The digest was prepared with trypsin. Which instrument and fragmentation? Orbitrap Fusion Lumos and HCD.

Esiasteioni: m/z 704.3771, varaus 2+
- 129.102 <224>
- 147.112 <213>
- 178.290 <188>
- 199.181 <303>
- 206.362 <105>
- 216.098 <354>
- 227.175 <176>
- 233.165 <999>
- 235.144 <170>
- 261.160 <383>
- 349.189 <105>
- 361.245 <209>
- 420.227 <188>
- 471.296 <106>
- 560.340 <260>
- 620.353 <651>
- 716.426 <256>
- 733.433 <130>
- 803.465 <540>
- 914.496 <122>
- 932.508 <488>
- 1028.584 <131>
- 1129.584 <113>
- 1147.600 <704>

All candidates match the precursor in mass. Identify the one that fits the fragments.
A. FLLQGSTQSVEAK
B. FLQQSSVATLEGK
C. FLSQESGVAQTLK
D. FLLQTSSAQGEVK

Select C (FLSQESGVAQTLK). Matched b and y ions per candidate: 3 for A, 3 for B, 8 for C and 3 for D.

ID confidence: almost certain
What each peak is: 233.165 [a_2]; 1147.600 [y_11]; 803.465 [y_8]; 932.508 [y_9]; 261.160 [b_2]; 216.098 [int(SQ)]; 560.340 [y_5]; 716.426 [y_7]; 129.102 [y_1-H2O]; 147.112 [y_1]; 361.245 [y_3]; 914.496 [y_9-H2O]; 1129.584 [y_11-H2O]; 471.296 [y_4-H2O]